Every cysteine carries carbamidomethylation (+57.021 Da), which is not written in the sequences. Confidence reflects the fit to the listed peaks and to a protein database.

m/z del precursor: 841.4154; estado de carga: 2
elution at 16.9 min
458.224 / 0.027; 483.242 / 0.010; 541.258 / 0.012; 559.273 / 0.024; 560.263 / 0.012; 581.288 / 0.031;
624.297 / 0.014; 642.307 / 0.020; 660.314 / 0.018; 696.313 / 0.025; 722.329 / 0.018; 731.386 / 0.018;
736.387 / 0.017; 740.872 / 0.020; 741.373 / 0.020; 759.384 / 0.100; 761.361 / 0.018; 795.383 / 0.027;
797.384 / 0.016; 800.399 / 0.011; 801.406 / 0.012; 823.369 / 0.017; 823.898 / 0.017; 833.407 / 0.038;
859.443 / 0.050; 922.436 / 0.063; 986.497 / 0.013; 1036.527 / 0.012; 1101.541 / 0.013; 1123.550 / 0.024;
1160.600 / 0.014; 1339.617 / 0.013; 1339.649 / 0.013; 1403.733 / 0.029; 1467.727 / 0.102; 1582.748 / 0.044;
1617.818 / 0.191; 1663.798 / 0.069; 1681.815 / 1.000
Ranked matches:
  VDKDTTVQVDMM(ox)KR, 0.50
  VDKDTTVQVDM(ox)MKR, 0.45
Observed mass: 1680.816 Da
Peak assignments (first sequence): 458.224: b4 | 541.258: b5-H2O | 559.273: b5 | 581.288: y4 | 642.307: b6-H2O | 660.314: b6 | 696.313: y5 | 731.386: a7 | 741.373: b7-H2O | 759.384: b7 | 795.383: y6 | 859.443: y7-CH4SO | 1101.541: b10 | 1123.550: y9 | 1160.600: y10-CH4SO | 1403.733: y12-CH4SO | 1467.727: y12 | 1582.748: y13 | 1681.815: p

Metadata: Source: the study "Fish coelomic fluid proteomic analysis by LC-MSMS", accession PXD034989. The protease here was trypsin. Instrument of acquisition: timsTOF Pro.